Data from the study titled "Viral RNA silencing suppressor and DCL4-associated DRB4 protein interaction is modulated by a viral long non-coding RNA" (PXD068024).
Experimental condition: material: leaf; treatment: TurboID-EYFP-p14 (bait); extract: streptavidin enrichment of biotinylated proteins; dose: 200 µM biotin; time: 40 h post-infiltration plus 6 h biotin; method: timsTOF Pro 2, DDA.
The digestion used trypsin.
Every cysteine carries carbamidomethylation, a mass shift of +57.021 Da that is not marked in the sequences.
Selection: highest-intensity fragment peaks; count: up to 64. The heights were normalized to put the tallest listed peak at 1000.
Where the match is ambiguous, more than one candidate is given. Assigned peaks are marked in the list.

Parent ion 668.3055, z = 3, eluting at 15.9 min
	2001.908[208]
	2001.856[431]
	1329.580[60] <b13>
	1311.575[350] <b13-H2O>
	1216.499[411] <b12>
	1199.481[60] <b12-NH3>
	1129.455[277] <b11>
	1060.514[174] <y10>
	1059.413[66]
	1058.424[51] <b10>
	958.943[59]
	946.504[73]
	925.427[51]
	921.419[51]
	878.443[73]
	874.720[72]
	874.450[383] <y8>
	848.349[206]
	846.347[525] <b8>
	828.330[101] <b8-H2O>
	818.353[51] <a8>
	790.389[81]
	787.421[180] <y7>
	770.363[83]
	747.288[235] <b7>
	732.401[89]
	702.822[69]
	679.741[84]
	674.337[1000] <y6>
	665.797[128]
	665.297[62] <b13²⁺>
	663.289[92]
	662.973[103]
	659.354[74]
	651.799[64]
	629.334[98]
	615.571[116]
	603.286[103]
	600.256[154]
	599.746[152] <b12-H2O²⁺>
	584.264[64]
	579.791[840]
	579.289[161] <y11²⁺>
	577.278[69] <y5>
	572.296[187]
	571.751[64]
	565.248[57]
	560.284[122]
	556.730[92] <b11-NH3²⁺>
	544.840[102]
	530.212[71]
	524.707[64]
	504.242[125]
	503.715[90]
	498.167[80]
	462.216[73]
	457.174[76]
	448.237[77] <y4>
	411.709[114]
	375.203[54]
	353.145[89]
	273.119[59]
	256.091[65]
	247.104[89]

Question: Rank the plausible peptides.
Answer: SEDKN[Deamidated]GDVPDASLPESVDK, 90%

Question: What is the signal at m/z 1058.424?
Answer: What appears at m/z 1058.424 is b10, namely the first 10 residues (SEDKNGDVPD), charge 1+.